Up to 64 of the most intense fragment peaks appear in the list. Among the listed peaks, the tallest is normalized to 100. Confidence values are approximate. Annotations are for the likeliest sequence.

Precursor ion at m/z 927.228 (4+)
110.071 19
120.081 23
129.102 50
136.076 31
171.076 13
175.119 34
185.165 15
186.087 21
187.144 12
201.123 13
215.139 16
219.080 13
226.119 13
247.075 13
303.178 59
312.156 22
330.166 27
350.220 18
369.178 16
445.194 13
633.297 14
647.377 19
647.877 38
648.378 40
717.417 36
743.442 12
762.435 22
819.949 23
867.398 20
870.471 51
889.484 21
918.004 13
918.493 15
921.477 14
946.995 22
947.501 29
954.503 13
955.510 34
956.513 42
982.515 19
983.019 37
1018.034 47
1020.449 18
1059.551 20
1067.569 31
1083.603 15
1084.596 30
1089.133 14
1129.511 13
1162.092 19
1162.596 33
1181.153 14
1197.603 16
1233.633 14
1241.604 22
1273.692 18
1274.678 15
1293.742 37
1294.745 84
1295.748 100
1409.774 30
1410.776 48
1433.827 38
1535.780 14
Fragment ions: no assignments
Possible sequences: no confident match
Measured neutral mass: 3704.883 Da

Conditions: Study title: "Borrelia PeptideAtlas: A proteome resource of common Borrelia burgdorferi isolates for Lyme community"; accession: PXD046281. Sample source (organism): Borreliella burgdorferi. Sample conditions: run type: fraction series; strain: B31-5A4; extract: total proteome, high pH reversed-phase fractionation; fraction: fraction 7.